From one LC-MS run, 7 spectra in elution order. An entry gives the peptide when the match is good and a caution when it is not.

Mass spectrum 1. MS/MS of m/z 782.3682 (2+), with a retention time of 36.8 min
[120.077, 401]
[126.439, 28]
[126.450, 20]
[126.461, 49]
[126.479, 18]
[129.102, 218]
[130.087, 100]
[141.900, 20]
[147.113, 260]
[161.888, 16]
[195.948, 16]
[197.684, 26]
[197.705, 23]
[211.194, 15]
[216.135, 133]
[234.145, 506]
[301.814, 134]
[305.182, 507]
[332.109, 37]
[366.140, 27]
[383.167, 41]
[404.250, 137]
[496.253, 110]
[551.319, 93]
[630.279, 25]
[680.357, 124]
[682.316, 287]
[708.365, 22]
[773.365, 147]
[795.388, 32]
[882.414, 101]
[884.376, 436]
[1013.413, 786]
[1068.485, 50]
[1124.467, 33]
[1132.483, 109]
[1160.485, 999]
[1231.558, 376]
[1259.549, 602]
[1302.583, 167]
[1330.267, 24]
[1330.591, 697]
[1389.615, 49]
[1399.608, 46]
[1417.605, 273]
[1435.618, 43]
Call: RN(-nh3)ELGESDEFVASK, probability 0.70
Fragment annotation: 1160.485 -> b10; 1013.413 -> b9; 1330.591 -> b12; 1259.549 -> b11; 305.182 -> y3; 234.145 -> y2; 884.376 -> b8; 1231.558 -> a11; 682.316 -> b6; 147.113 -> y1; 129.102 -> y1-H2O; 773.365 -> precursor-H2O^2; 404.250 -> y4; 216.135 -> y2-H2O; 680.357 -> y6; 496.253 -> b4; 1132.483 -> a10; 882.414 -> y8; 130.087 -> y1-NH3; 551.319 -> y5; 1068.485 -> y10; 1389.615 -> y13-H2O; 1399.608 -> b13-H2O; 383.167 -> b3; 332.109 -> internal ESD; 795.388 -> y7; 366.140 -> b3-NH3; 630.279 -> b11^2

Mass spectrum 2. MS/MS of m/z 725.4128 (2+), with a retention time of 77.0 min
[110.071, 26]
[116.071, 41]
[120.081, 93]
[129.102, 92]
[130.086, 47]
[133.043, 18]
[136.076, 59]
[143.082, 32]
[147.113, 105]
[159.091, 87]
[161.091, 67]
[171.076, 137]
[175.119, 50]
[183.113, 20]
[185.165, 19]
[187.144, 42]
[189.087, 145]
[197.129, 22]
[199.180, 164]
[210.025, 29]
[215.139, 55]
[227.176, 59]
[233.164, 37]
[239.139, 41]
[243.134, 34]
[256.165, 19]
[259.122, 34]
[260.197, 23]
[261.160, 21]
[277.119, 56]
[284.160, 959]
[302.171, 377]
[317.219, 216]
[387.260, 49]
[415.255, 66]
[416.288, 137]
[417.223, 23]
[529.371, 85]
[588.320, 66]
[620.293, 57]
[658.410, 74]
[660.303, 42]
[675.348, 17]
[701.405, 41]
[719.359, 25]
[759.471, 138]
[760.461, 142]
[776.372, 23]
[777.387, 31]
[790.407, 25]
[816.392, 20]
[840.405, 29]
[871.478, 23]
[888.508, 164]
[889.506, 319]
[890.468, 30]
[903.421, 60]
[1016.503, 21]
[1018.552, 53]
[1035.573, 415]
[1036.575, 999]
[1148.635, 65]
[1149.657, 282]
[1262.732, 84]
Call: STLIFETELVGIK, probability 0.99
Fragment annotation: 284.160 -> b3-H2O; 1035.573 -> y9; 302.171 -> b3; 317.219 -> y3; 199.180 -> internal LI-CO; 888.508 -> y8; 189.087 -> b2; 759.471 -> y7; 416.288 -> y4; 171.076 -> b2-H2O; 147.113 -> y1; 120.081 -> imm. F; 129.102 -> y1-H2O; 529.371 -> y5; 658.410 -> y6; 161.091 -> a2; 415.255 -> b4; 227.176 -> internal LI; 277.119 -> internal FE; 215.139 -> internal TL; 1018.552 -> y9-NH3; 387.260 -> a4; 130.086 -> y1-NH3; 187.144 -> internal TL-CO; 233.164 -> internal IF-CO; 243.134 -> internal EL; 871.478 -> y8-NH3; 260.197 -> y2; 197.129 -> internal TL-H2O; 261.160 -> internal IF

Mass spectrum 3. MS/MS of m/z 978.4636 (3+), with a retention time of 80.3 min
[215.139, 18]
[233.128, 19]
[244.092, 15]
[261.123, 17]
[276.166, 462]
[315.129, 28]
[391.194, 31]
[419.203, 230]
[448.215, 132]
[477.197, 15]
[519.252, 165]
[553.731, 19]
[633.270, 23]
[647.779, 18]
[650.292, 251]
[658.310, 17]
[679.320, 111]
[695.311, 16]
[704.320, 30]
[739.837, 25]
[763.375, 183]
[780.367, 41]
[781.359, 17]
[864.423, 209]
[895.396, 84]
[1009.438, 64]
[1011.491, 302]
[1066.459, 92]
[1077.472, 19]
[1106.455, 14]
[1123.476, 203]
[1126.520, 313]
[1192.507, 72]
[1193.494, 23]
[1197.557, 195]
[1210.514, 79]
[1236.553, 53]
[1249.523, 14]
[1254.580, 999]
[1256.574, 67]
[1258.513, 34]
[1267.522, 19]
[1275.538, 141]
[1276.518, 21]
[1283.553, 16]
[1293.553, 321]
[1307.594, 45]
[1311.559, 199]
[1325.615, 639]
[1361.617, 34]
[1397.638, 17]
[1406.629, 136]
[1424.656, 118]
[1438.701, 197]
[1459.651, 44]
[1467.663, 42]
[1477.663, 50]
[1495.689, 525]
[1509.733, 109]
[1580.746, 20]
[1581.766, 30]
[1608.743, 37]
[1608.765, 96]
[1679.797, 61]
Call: RFDPYTDNGGSTLAIAGADFTIMAGDTR, probability 0.99
Fragment annotation: 1254.580 -> y12; 1325.615 -> y13; 1495.689 -> b14; 276.166 -> y2; 1293.553 -> b12-H2O; 1126.520 -> y10; 1011.491 -> y9; 650.292 -> y6; 419.203 -> b3; 864.423 -> y8; 1123.476 -> b10; 1311.559 -> b12; 1438.701 -> y14; 1197.557 -> y11; 763.375 -> y7; 519.252 -> y5; 1406.629 -> b13-H2O; 448.215 -> y4; 1424.656 -> b13; 679.320 -> b5; 1509.733 -> y15; 1608.765 -> b15; 1066.459 -> b9; 895.396 -> b7; 1210.514 -> b11; 1192.507 -> b11-H2O; 1009.438 -> b8; 1679.797 -> b16; 1477.663 -> b14-H2O; 1307.594 -> y13-H2O; 780.367 -> b6; 391.194 -> y3; 315.129 -> internal AGAD; 739.837 -> b14-NH3^2; 633.270 -> y6-NH3; 1193.494 -> b11-NH3; 553.731 -> b10-NH3^2; 233.128 -> internal PY-CO; 215.139 -> internal TL; 261.123 -> internal PY; 477.197 -> internal DPYT; 244.092 -> internal GAD; 1106.455 -> b10-NH3

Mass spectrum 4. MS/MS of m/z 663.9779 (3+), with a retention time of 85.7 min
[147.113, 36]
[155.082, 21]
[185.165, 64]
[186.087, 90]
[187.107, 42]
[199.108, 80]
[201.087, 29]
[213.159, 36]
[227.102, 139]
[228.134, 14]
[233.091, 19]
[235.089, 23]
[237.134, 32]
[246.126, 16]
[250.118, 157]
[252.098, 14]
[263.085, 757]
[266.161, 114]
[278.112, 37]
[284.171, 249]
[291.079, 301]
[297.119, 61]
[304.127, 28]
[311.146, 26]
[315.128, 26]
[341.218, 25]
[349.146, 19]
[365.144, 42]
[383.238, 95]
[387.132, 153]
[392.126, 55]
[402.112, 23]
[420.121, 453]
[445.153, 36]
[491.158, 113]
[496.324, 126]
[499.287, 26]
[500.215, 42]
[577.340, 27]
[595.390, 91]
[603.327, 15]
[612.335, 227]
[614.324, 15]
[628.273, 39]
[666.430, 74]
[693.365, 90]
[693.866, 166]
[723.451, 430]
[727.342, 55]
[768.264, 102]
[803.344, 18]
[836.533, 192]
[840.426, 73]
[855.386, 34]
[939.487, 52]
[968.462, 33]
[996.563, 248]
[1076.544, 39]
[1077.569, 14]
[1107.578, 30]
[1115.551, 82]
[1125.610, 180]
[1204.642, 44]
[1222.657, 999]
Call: C(pyrocam)FEANYPEC(cam)LGAVLVHK, probability 0.75
Fragment annotation: 1222.657 -> y11; 263.085 -> a2; 420.121 -> b3; 723.451 -> y7; 291.079 -> b2; 284.171 -> y2; 996.563 -> y9; 836.533 -> y8; 1125.610 -> y10; 250.118 -> internal NY-CO; 387.132 -> internal PEC(cam); 227.102 -> internal PE; 496.324 -> y4; 266.161 -> y2-H2O; 491.158 -> b4; 768.264 -> b6; 383.238 -> y3; 595.390 -> y5; 186.087 -> internal AN; 693.365 -> y12^2; 199.108 -> internal PE-CO; 666.430 -> y6; 185.165 -> internal VL-CO; 297.119 -> internal EAN-H2O; 392.126 -> a3; 1204.642 -> y11-H2O; 500.215 -> internal PEC(cam)L; 628.273 -> internal PEC(cam)LGA; 278.112 -> internal NY; 213.159 -> internal VL; 147.113 -> y1; 237.134 -> internal VH; 201.087 -> internal EA; 315.128 -> internal EAN; 341.218 -> internal LGAV; 402.112 -> b3-H2O; 228.134 -> internal GAV

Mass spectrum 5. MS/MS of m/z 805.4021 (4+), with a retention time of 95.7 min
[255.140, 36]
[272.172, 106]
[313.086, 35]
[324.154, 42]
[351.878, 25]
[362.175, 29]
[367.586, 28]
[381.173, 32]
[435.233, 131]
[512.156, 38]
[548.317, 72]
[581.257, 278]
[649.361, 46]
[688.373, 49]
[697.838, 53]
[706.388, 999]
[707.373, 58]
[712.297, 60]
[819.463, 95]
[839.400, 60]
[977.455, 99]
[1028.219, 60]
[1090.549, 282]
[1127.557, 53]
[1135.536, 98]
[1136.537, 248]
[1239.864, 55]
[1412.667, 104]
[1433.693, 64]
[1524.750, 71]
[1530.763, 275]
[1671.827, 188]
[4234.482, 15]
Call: TSYRLPDGSIYTGLFPPEGAEM(ox)LGTLYPR with an M+1 precursor, probability 0.70; or TSYRLPDGSIYTGLFP(ox)PEGAEMLGTLYPR with an M+1 precursor, probability 0.15
The peaks do not settle the modification site.
Fragment annotation (best match): 706.388 -> y6; 1090.549 -> b10; 581.257 -> internal PPEGAE; 1671.827 -> b15; 435.233 -> y3; 272.172 -> y2; 977.455 -> b9; 819.463 -> y7; 548.317 -> y4; 1524.750 -> b14; 1433.693 -> y26^2; 697.838 -> b13-NH3^2; 688.373 -> y6-H2O; 649.361 -> y5; 324.154 -> a3; 255.140 -> y2-NH3; 381.173 -> internal PPEG

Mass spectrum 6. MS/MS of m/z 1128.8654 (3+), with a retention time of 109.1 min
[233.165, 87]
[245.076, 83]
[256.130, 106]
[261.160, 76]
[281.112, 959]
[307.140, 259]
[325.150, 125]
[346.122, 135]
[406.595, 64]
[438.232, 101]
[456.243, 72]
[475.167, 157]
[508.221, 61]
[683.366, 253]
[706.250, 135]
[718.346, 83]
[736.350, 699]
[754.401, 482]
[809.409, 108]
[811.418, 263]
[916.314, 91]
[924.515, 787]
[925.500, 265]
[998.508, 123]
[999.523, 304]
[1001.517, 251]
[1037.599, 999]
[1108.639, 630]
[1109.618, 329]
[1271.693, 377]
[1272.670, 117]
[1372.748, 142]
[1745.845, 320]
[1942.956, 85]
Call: KASEGPLAGILAYTEDEVVSSDMNGNPASSIFD, probability 0.90
Fragment annotation: 1037.599 -> b11; 281.112 -> y2; 924.515 -> b10; 736.350 -> y7; 1108.639 -> b12; 754.401 -> b8; 1271.693 -> b13; 1745.845 -> b17; 811.418 -> b9; 683.366 -> b7; 475.167 -> internal TEDE; 1372.748 -> b14; 346.122 -> internal TED; 256.130 -> internal PAS; 233.165 -> internal IF-CO; 718.346 -> y7-H2O; 245.076 -> internal ED; 261.160 -> internal IF; 456.243 -> internal PASSI

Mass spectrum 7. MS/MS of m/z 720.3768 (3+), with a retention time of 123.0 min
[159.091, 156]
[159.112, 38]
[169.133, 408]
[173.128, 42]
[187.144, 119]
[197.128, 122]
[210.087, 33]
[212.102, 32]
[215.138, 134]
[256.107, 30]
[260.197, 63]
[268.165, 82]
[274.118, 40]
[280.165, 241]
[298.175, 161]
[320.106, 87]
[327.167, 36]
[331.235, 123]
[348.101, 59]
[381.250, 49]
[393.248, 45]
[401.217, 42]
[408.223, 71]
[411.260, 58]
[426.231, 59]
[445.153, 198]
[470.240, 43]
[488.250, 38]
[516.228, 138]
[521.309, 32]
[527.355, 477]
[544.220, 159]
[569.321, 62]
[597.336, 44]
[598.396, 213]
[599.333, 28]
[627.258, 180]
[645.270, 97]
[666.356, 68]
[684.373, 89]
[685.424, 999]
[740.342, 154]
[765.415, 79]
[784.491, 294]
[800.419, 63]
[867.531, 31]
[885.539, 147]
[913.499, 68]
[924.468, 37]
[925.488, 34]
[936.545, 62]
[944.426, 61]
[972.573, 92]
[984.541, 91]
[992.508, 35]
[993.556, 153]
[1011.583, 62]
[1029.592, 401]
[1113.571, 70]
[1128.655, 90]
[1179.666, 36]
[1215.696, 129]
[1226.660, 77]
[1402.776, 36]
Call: C(pyrocam)GFPVTLWSVGSTVSAPVALK, probability 0.70
Fragment annotation: 685.424 -> y7; 527.355 -> y5; 169.133 -> internal PV-CO; 1029.592 -> y11; 784.491 -> y8; 280.165 -> internal PVT-H2O; 598.396 -> y6; 445.153 -> b4; 627.258 -> b6-H2O; 298.175 -> internal PVT; 544.220 -> b5; 159.091 -> imm. W; 740.342 -> b7-H2O; 885.539 -> y9; 516.228 -> a5; 215.138 -> internal TL; 1215.696 -> y13; 331.235 -> y3; 197.128 -> internal PV; 187.144 -> internal TL-CO; 645.270 -> b6; 972.573 -> y10; 1128.655 -> y12; 684.373 -> internal PVTLWS; 320.106 -> a3; 268.165 -> internal APV; 260.197 -> y2; 1011.583 -> y11-H2O; 944.426 -> b8; 348.101 -> b3; 411.260 -> internal PVTL; 381.250 -> internal PVAL; 597.336 -> internal PVTLW; 401.217 -> internal TLW; 274.118 -> internal WS; 488.250 -> internal TLWS; 867.531 -> y9-H2O; 256.107 -> internal WS-H2O

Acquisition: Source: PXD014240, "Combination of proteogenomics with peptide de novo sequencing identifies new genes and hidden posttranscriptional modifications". In terms of species, the sample is from Sordaria macrospora. Mycelium ground in liquid nitrogen, buffer extraction, ethanol precipitation, trypsin or GluC digestion; fractionated peptides on Ultimate 3000 nanoLC with Q Exactive HF, or unfractionated on Orbitrap Fusion Lumos for label-free quantification and PRM; PEAKS searches. Recorded for this sample: strain: R19027 (wild type); genotype: wild type; genome: PRJNA391581; material: mycelium; time: 7 days; medium: BMM liquid medium; method: trypsin digestion, pH 8. The peptides result from digestion with trypsin.